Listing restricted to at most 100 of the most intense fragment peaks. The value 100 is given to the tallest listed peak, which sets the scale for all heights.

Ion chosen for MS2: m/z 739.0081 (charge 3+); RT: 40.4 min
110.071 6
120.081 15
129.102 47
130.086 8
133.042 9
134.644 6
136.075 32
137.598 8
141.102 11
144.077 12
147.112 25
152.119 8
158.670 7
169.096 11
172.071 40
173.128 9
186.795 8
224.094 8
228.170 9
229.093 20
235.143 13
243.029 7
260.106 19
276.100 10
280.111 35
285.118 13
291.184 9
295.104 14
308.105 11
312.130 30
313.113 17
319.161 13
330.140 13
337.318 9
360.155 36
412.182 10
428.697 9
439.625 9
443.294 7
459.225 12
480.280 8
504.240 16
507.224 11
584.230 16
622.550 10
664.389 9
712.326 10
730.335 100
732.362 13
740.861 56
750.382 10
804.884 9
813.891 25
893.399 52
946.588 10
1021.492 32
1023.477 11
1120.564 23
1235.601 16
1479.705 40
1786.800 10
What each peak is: y(1)+ +K at 147.112 | y(3)+ +GD at 319.161 | y(5)+ +GQ at 504.240 | y(7)+ +PE at 730.335 | y(8)+ +Y at 893.399 | y(9)+ +K at 1021.492 | y(10)+ +V at 1120.564 | y(13)+ +PFD at 1479.705 | y(14)++ +F at 813.891 | y(15)+ +C(cam) at 1786.800 | b(2)+ +NG at 172.071 | b(3)+ +G at 229.093 | b(4)+ +T at 330.140 | y(1)-H2O+ at 129.102 | y(1)-NH3+ at 130.086 | y(7)-H2O+ at 712.326 | y(14)-H2O++ at 804.884 | b(4)-H2O+ at 312.130 | b(4)-NH3+ at 313.113 | b(5)-NH3+ at 412.182 | a(2)+ at 144.077 | int. VK at 228.170 | int. VC(cam) at 260.106 | int. C(cam)F-CO at 280.111 | int. C(cam)F at 308.105 | int. PFD at 360.155 | int. PFDV at 459.225 | int. FPFD at 507.224 | int. PEGQGD at 584.230 | int. PFDVKY at 750.382 | immonium F at 120.081 | immonium C(cam) at 133.042 | immonium Y at 136.075
Putative IDs:
  NGGTVC(cam)FPFDVKYPEGQGDK, probability 99%
PTMs: carbamidomethylation on C6 | Chemical formula: C98H143N25O32S | Calculated monoisotopic mass: 2214.0052 Da | Error: -1.2 ppm | Explained intensity: 71% | Cleavages seen: 13 of 19 | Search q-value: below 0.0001 | Observed mass: 2214.002 Da | Order not fixed by the main ion series: N1-G2, P8-D10, P14-E15, G16-Q17, G18-D19

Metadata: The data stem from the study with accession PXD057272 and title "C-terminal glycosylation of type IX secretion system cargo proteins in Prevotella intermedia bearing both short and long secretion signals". Species of origin: Prevotella intermedia ATCC 25611 = DSM 20706. Recorded for this sample: strain: ATCC 25611; medium: brain-heart infusion and tryptic soy broth with hemin, vitamin K and cysteine; time: 24 h growth. Proteins were cut into peptides with trypsin. Instrument = Orbitrap Fusion Lumos.